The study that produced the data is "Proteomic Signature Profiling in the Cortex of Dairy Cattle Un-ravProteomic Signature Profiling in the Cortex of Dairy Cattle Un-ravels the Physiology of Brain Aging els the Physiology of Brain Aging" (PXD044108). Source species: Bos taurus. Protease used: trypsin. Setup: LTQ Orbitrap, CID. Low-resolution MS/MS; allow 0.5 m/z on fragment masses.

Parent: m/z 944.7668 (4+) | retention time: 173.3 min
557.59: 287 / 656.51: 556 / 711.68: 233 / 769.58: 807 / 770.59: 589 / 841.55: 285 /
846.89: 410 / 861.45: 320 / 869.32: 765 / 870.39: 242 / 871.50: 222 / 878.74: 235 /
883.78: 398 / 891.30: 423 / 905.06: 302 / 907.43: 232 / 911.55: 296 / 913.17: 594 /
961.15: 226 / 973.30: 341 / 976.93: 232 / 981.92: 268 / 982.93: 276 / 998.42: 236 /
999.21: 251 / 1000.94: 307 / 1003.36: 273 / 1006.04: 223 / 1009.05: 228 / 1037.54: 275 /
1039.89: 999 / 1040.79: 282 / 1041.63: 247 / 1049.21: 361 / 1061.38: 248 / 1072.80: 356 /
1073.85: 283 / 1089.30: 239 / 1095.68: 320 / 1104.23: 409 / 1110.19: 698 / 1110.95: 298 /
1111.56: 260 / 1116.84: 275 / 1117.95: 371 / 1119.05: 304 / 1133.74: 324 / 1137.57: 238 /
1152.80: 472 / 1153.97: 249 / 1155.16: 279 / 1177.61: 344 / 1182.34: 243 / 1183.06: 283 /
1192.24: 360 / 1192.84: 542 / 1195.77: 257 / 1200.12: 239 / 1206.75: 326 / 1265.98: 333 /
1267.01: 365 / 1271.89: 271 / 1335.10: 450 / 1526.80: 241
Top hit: GTFAALSELHC[+57.0215]DKLHVDPENFKLLGNVLVVVLAR selected as M+1 (moderate)
Identified fragments:
557.59: 287 (?) / 656.51: 556 (y6+) / 711.68: 233 (?) / 769.58: 807 (y7+) / 770.59: 589 (?) / 841.55: 285 (?) /
846.89: 410 (?) / 861.45: 320 (?) / 869.32: 765 (?) / 870.39: 242 (?) / 871.50: 222 (?) / 878.74: 235 (?) /
883.78: 398 (?) / 891.30: 423 (?) / 905.06: 302 (?) / 907.43: 232 (?) / 911.55: 296 (?) / 913.17: 594 (b24+++) /
961.15: 226 (?) / 973.30: 341 (?) / 976.93: 232 (?) / 981.92: 268 (?) / 982.93: 276 (?) / 998.42: 236 (?) /
999.21: 251 (?) / 1000.94: 307 (?) / 1003.36: 273 (?) / 1006.04: 223 (?) / 1009.05: 228 (?) / 1037.54: 275 (?) /
1039.89: 999 (?) / 1040.79: 282 (?) / 1041.63: 247 (?) / 1049.21: 361 (?) / 1061.38: 248 (b19++) / 1072.80: 356 (?) /
1073.85: 283 (?) / 1089.30: 239 (?) / 1095.68: 320 (?) / 1104.23: 409 (?) / 1110.19: 698 (y29+++) / 1110.95: 298 (?) /
1111.56: 260 (?) / 1116.84: 275 (y20++) / 1117.95: 371 (b20++) / 1119.05: 304 (?) / 1133.74: 324 (?) / 1137.57: 238 (?) /
1152.80: 472 (y11+) / 1153.97: 249 (y11+ M+1) / 1155.16: 279 (?) / 1177.61: 344 (b32+++) / 1182.34: 243 (?) / 1183.06: 283 (?) /
1192.24: 360 (?) / 1192.84: 542 (?) / 1195.77: 257 (?) / 1200.12: 239 (?) / 1206.75: 326 (y32+++) / 1265.98: 333 (y12+) /
1267.01: 365 (?) / 1271.89: 271 (?) / 1335.10: 450 (?) / 1526.80: 241 (b14-NH3+)